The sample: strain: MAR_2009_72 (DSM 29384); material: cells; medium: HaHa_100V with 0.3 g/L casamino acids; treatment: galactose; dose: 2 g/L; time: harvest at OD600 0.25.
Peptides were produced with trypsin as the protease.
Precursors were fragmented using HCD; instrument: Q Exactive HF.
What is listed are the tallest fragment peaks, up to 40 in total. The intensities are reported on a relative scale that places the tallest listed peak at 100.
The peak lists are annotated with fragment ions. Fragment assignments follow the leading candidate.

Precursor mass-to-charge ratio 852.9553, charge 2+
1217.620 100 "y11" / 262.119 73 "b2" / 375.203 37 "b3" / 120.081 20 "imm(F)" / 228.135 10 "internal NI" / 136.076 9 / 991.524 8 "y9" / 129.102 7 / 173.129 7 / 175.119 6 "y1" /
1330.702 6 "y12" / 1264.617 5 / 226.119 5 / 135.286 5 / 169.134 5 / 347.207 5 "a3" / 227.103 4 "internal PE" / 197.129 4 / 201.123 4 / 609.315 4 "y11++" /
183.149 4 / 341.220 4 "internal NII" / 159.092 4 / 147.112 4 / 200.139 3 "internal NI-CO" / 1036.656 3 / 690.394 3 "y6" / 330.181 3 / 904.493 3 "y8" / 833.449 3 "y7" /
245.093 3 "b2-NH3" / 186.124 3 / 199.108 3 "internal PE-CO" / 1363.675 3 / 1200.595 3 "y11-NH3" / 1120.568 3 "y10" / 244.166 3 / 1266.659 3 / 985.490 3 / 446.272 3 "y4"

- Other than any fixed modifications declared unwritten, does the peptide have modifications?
  Yes, as follows: methylation on E9.

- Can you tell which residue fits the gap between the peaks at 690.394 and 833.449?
  The step is 143.055; glutamate (E) with methylation has residue mass 143.058 and matches it.

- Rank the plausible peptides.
  FNIIPESAE[Methyl]MIGTIR
ID confidence: 90%

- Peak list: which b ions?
  b2 and b3.

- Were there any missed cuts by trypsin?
  No missed cleavages.